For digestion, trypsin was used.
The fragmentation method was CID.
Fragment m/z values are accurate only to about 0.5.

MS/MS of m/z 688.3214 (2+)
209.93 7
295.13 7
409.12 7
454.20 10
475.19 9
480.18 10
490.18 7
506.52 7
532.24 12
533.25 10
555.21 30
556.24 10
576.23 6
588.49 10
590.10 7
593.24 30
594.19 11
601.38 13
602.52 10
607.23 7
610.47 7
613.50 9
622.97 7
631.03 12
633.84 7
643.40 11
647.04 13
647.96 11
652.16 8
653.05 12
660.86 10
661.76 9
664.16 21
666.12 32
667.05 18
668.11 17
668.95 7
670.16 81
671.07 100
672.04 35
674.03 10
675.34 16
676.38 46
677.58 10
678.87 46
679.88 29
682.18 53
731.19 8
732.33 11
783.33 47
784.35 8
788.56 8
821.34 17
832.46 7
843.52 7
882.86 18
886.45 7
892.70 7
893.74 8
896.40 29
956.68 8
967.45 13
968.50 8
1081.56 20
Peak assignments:
y3 +C(+57.02)FK	454.20
y4 +T	555.21
y6 +VE	783.33
y7 +L	896.40
y8 +A	967.45
y9 +N	1081.56
y10^2 +Y	622.97
b2 +MY	295.13
b3 +N	409.12
b4 +A	480.18
b5 +L	593.24
b7 +VE	821.34
b5-17	576.23
b6-17	675.34
prec-18^2	678.87
y4 M+1	556.24
b5 M+1	594.19
y6 M+1	784.35
y8 M+1	968.50
Possible sequences:
* MYNALVETC(+57.02)FK (99%)
Mods: carbamidomethylation on C9 | Chemical formula: C61H94N14O18S2 | Calculated mass: 1374.6312 Da | Order not fixed by the main ion series: V6-E7, C9-K11